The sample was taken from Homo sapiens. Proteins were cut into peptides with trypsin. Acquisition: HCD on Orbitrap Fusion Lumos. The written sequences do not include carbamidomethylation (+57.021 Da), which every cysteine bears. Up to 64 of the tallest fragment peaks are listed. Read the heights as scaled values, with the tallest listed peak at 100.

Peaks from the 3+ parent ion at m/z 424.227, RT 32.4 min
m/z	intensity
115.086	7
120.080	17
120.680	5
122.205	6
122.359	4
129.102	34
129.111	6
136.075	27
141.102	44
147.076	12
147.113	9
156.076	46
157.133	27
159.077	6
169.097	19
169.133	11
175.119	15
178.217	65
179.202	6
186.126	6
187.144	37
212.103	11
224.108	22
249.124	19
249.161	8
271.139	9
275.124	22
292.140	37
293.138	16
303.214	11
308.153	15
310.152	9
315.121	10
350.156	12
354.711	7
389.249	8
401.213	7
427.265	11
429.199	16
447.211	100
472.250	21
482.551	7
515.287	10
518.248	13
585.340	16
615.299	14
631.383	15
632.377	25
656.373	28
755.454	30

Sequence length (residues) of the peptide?
A total of 12 residues.

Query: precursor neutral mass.
1269.659 Da = 3 × (m/z − 1.00728).

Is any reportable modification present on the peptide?
Yes, the peptide has a diglycine remnant of ubiquitin on K3.

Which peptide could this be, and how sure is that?
ALK(+114.04)ASAPAPGHH, very high

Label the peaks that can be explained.
y1 156.076
a2 157.133
y4(2+) 224.108
y2-18 275.124
int. PGH 292.140
y2 293.138
y6(2+) 308.153
y3 350.156
int. K(+114.04)AS 401.213
b3 427.265
y4-18 429.199
y4 447.211
int. K(+114.04)ASA 472.250
y5 518.248
b5 585.340
y6 615.299
b6 656.373

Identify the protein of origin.
ATP synthase F(0) complex subunit j, mitochondrial (ATP5MJ, P56378), residues 47 to 58.

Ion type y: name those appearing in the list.
y1, y2, y3, y4, y5 and y6.